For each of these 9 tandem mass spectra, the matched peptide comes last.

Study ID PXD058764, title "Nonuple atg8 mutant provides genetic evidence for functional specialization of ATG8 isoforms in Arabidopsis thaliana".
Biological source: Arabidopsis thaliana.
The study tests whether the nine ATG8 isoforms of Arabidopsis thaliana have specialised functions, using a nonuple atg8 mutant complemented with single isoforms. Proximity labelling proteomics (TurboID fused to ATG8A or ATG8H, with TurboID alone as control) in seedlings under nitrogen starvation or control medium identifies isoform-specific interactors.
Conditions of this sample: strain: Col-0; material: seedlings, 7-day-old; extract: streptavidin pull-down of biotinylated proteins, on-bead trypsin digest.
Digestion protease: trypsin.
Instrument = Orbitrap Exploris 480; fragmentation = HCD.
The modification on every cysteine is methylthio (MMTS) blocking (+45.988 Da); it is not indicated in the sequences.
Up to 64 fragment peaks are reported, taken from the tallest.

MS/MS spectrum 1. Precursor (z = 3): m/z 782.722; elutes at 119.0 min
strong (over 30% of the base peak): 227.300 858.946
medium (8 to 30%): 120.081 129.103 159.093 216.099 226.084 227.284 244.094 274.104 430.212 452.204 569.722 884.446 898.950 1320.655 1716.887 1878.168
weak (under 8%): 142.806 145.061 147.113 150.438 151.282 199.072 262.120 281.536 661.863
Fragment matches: 147.113 = y1, 452.204 = y4, 884.446 = y8, 1320.655 = y12, 1716.887 = y16, 858.946 = y16(2+), 244.094 = b2, 129.103 = y1-H2O, 226.084 = b2-H2O, 216.099 = a2, 274.104 = int. DGT
Possible peptides:
- NEDGTIPSIVADHIGVYLGCVK: high
Explained intensity: 45%; Order not fixed by the main ion series: N1-E2, D3-I6, P7-V10, A11-I14, G15-L18, G19-V21

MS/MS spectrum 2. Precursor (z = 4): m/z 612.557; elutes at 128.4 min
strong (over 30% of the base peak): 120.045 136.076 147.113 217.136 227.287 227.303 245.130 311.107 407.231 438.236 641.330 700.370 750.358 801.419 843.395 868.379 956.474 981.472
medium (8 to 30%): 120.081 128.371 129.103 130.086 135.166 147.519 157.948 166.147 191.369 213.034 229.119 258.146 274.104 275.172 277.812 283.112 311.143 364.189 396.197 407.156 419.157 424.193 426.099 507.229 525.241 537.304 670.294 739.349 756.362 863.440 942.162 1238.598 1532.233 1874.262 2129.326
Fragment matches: 147.113 = y1, 407.231 = y3, 641.330 = y5, 756.362 = y6, 843.395 = y7, 956.474 = y8, 245.130 = b2, 750.358 = b6, 863.440 = b7, 129.103 = y1-H2O, 130.086 = y1-NH3, 217.136 = a2, 274.104 = int. TGD, 407.156 = int. YQD, 120.081 = imm F, 136.076 = imm Y
Possible peptides:
- MLVYQDLLTGDELLSDSFPYK: high
Explained intensity: 38%; Order not fixed by the main ion series: M1-L2, V3-D6, L8-L13, S17-F18, P19-Y20

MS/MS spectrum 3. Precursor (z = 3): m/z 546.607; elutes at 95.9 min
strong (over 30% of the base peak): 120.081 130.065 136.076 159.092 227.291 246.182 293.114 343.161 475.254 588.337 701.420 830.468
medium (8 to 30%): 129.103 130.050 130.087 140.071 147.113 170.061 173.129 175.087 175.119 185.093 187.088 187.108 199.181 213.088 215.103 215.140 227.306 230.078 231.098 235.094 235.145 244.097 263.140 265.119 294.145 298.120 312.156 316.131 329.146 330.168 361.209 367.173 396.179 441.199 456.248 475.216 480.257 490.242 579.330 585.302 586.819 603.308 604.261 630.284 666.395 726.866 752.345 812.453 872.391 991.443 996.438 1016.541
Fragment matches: 147.113 = y1, 246.182 = y2, 361.209 = y3, 475.254 = y4, 588.337 = y5, 701.420 = y6, 830.468 = y7, 1016.541 = y8, 231.098 = b2, 330.168 = b3, 129.103 = y1-H2O, 130.087 = y1-NH3, 812.453 = y7-H2O, 213.088 = b2-H2O, 312.156 = b3-H2O, 475.216 = b4-H2O, 604.261 = b5-H2O, 187.108 = int. DV-CO, 215.103 = int. DV, 230.078 = int. ND, 235.145 = int. VY-CO, 263.140 = int. VY, 265.119 = int. YE-CO, 293.114 = int. YE, 298.120 = int. EW-H2O, 316.131 = int. EW, 329.146 = int. NDV, 343.161 = int. LND, 456.248 = int. LLND, 136.076 = imm Y, 159.092 = imm W
Possible peptides:
- ETVYEWELLNDVK: very high
Explained intensity: 62%; Order not fixed by the main ion series: E1-T2, Y4-E5

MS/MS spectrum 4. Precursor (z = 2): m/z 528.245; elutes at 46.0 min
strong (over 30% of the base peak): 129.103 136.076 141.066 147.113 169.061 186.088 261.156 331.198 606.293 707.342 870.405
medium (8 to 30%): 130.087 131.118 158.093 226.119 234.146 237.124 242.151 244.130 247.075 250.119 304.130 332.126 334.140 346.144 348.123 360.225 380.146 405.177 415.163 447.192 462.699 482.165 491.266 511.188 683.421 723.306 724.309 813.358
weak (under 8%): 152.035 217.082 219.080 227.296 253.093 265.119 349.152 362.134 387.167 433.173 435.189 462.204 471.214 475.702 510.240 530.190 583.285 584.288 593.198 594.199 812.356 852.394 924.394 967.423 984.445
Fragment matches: 147.113 = y1, 261.156 = y2, 360.225 = y3, 491.266 = y4, 606.293 = y5, 707.342 = y6, 870.405 = y7, 984.445 = y8, 186.088 = b2, 349.152 = b3, 129.103 = y1-H2O, 130.087 = y1-NH3, 244.130 = y2-NH3, 852.394 = y7-H2O, 967.423 = y8-NH3, 169.061 = b2-NH3, 332.126 = b3-NH3, 433.173 = b4-NH3, 158.093 = a2, 217.082 = int. TD, 219.080 = int. DM-CO, 237.124 = int. YT-CO, 247.075 = int. DM, 265.119 = int. YT, 346.144 = int. DMV, 348.123 = int. TDM, 362.134 = int. YTD-H2O, 380.146 = int. YTD, 447.192 = int. TDMV, 511.188 = int. YTDM, 136.076 = imm Y
Possible peptides:
- ANYTDMVNK: very high
Explained intensity: 67%; Order not fixed by the main ion series: none

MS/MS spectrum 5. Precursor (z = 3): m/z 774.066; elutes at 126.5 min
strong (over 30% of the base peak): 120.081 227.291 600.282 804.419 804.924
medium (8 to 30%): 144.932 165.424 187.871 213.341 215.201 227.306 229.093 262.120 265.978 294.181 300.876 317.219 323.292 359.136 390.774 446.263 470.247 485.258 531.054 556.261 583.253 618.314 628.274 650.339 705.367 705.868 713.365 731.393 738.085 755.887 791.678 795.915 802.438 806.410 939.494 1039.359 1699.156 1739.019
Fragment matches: 317.219 = y3, 446.263 = y4, 618.314 = y6, 731.393 = y7, 802.438 = y8, 939.494 = y9, 470.247 = y9(2+), 705.367 = y13(2+), 755.887 = y14(2+), 804.419 = y15(2+), 650.339 = y18(3+), 600.282 = b5, 713.365 = b6, 795.915 = y15-NH3(2+), 583.253 = b5-NH3, 556.261 = int. PTLED, 120.081 = imm F, 705.868 = y13(2+) 13C, 804.924 = y15(2+) 13C
Possible peptides:
- (pyro)-QLFNNIPTLEDLHALGDEGLK: very high
Explained intensity: 52%; Order not fixed by the main ion series: Q1-F3, L9-L12, G16-D17, G19-K21

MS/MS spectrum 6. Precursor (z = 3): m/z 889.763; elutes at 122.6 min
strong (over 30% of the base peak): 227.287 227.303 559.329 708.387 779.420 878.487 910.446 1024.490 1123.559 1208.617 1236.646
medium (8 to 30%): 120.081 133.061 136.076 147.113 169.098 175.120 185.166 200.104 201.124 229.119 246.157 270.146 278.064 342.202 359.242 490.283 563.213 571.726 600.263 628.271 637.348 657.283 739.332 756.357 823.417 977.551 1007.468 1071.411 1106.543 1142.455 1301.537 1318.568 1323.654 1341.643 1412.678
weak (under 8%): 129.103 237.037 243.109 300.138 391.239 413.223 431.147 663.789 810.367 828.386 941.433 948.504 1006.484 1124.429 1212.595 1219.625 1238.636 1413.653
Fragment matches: 175.120 = y1, 246.157 = y2, 359.242 = y3, 490.283 = y4, 637.348 = y5, 708.387 = y6, 823.417 = y7, 910.446 = y8, 1024.490 = y9, 1123.559 = y10, 1236.646 = y11, 229.119 = b2, 600.263 = b5, 657.283 = b6, 756.357 = b7, 941.433 = b9, 1318.568 = b12, 1006.484 = y9-H2O, 1007.468 = y9-NH3, 1106.543 = y10-NH3, 1219.625 = y11-NH3, 739.332 = b7-NH3, 810.367 = b8-NH3, 1301.537 = b12-NH3, 201.124 = a2, 243.109 = int. NQ, 342.202 = int. DIL, 120.081 = imm F
Possible peptides:
- VENQEGVANFDDILVNSDAFMIAR: very high
Explained intensity: 50%; Order not fixed by the main ion series: V1-E2, N3-E5, A8-N9, F10-D12

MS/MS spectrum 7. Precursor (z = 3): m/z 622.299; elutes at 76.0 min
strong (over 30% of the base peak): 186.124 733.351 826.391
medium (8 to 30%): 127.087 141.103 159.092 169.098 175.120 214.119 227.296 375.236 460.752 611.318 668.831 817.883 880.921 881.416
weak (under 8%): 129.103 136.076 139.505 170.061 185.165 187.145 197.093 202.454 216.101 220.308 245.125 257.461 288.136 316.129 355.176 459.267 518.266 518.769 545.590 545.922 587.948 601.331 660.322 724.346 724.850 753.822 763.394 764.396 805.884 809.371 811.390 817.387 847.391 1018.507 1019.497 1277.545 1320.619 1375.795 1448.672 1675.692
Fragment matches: 175.120 = y1, 375.236 = y3, 601.331 = y5, 764.396 = y6, 460.752 = y7(2+), 518.266 = y8(2+), 611.318 = y10(2+), 668.831 = y11(2+), 733.351 = y12(2+), 826.391 = y13(2+), 214.119 = b2, 245.125 = y2-NH3, 1018.507 = y8-NH3, 660.322 = y11-NH3(2+), 1448.672 = y12-NH3, 724.346 = y12-H2O(2+), 817.387 = y13-H2O(2+), 817.883 = y13-NH3(2+), 197.093 = b2-NH3, 186.124 = a2, 288.136 = int. WE-CO, 316.129 = int. WE, 136.076 = imm Y, 159.092 = imm W, 518.769 = y8(2+) 13C, 724.850 = y12-H2O(2+) 13C
Possible peptides:
- NVWEDSVDRYPELSR: very high
Explained intensity: 71%; Order not fixed by the main ion series: N1-V2, S6-V7, P11-E12, L13-S14

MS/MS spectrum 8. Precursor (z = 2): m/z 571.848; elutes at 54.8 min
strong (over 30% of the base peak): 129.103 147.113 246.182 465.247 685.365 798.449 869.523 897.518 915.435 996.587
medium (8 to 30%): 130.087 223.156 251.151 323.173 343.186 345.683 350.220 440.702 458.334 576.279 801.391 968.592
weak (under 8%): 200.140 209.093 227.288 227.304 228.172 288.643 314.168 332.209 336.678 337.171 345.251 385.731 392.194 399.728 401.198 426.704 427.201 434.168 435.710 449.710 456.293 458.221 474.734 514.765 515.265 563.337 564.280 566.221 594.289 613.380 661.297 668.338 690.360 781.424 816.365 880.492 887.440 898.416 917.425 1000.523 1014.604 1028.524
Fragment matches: 147.113 = y1, 246.182 = y2, 345.251 = y3, 458.334 = y4, 456.293 = b4, 685.365 = b6, 343.186 = b6(2+), 798.449 = b7, 399.728 = b7(2+), 897.518 = b8, 996.587 = b9, 129.103 = y1-H2O, 130.087 = y1-NH3, 228.172 = y2-H2O, 668.338 = b6-NH3, 781.424 = b7-NH3, 880.492 = b8-NH3, 869.523 = a8, 968.592 = a9, 563.337 = p-NH3(2+)
Possible peptides:
- RISVNDLVVK: very high
Explained intensity: 65%; Order not fixed by the main ion series: R1-V4, N5-D6

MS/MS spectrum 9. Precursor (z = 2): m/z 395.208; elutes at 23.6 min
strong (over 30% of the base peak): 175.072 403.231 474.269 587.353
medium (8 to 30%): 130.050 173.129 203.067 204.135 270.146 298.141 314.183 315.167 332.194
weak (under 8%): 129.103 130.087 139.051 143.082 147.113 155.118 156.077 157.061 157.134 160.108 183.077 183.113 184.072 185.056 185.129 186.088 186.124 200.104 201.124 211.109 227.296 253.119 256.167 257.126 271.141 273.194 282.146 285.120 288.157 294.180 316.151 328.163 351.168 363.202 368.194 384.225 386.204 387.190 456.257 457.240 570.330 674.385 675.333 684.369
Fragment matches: 147.113 = y1, 204.135 = y2, 332.194 = y3, 403.231 = y4, 474.269 = y5, 587.353 = y6, 294.180 = y6(2+), 674.385 = y7, 203.067 = b2, 316.151 = b3, 387.190 = b4, 129.103 = y1-H2O, 130.087 = y1-NH3, 186.124 = y2-H2O, 314.183 = y3-H2O, 315.167 = y3-NH3, 457.240 = y5-NH3, 570.330 = y6-NH3, 185.056 = b2-H2O, 298.141 = b3-H2O, 175.072 = a2, 288.157 = a3, 386.204 = p-H2O(2+), 143.082 = int. AA, 157.134 = int. LA-CO, 173.129 = int. SL-CO, 183.113 = int. SL-H2O, 185.129 = int. LA, 186.088 = int. QG, 200.104 = int. AQ, 201.124 = int. SL, 256.167 = int. LAA, 257.126 = int. AQG, 271.141 = int. AAQ, 328.163 = int. AAQG, 384.225 = int. LAAQ
Possible peptides:
- DSLAAQGK: very high
Explained intensity: 86%; Order not fixed by the main ion series: none